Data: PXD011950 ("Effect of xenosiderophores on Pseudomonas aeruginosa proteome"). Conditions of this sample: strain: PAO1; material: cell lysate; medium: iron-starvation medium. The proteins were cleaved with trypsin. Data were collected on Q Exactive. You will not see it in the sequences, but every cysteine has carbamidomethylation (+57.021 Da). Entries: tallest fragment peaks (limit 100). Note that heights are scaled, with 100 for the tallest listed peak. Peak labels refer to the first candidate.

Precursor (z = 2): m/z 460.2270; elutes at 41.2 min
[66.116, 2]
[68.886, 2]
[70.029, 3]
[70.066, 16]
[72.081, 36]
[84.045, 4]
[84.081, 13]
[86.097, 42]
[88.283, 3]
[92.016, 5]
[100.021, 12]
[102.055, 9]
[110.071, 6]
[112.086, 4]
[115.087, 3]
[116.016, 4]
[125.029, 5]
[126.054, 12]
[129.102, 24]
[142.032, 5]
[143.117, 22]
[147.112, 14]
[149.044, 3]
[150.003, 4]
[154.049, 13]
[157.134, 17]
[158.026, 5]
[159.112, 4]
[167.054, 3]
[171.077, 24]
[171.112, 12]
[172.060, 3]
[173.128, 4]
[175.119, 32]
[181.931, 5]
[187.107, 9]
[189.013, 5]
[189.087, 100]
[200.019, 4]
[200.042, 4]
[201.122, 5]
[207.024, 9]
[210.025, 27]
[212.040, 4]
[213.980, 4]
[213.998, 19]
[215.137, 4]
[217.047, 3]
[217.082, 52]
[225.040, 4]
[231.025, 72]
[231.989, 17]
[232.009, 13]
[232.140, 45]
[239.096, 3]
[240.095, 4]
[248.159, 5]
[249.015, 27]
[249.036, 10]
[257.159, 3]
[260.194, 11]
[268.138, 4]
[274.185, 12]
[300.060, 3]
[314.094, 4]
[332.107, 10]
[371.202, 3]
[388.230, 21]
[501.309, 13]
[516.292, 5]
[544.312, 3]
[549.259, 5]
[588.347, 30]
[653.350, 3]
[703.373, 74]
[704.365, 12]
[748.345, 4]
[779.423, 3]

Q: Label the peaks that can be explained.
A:
ion	m/z
imm(V)	72.081
imm(E-H2O)	84.045
imm(L/I)	86.097
imm(E)	102.055
imm(R-NH3)	112.086
int(SL-CO)	173.128
y1	175.119
a2	189.087
int(SL)	201.122
b2	217.082
y2-NH3	257.159
y2	274.185
b3-H2O	314.094
b3	332.107
y3-NH3	371.202
y3	388.230
y4	501.309
y5	588.347
y6	703.373

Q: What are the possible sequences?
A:
- SEDSLNVR, probability 0.99

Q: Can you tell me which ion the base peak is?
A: What appears at m/z 189.087 is a2, namely the first 2 residues (SE), charge 1+, minus CO.

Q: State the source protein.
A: Cytochrome c-type biogenesis protein CcmE (ccmE, Q9I3N3), residues 68 to 75.

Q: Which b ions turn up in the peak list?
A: b2 and b3.

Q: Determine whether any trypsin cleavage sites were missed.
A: Zero.